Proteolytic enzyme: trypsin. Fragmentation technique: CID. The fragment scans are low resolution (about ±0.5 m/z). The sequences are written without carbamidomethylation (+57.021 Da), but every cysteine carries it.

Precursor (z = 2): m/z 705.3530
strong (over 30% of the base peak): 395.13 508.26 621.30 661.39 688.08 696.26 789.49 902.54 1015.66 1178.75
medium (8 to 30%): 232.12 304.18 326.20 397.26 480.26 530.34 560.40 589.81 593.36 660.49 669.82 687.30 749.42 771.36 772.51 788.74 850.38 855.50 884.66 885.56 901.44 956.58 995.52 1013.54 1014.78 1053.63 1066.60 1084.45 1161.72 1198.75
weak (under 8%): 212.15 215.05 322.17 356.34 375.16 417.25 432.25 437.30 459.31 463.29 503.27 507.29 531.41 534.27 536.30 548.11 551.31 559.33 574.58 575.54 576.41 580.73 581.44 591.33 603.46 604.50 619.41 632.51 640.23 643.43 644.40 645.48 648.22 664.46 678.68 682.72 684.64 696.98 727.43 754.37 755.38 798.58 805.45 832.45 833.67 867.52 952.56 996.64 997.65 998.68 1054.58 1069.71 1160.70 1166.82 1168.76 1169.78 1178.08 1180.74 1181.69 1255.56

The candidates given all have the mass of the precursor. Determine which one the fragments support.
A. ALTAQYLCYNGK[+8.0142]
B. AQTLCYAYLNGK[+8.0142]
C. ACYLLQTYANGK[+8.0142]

Selected: C, ACYLLQTYANGK[+8.0142].

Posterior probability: 99%
Annotated peaks:
mz,ion
789.49,y7
902.54,y8
661.39,y6
621.30,b5
1178.75,y10
696.26,precursor-H2O 2+
1015.66,y9
395.13,b3
508.26,b4
560.40,y5
397.26,y4
749.42,b6
593.36,a5
771.36,y7-H2O
850.38,b7
1013.54,b8
326.20,y3
669.82,y11 2+
1084.45,b9
480.26,a4
995.52,b8-H2O
1161.72,y10-NH3
589.81,y10 2+
1066.60,b9-H2O
232.12,b2
1160.70,y10-H2O
832.45,b7-H2O
998.68,y9-NH3
997.65,y9-H2O
644.40,y6-NH3
643.43,y6-H2O
1255.56,b11
212.15,y2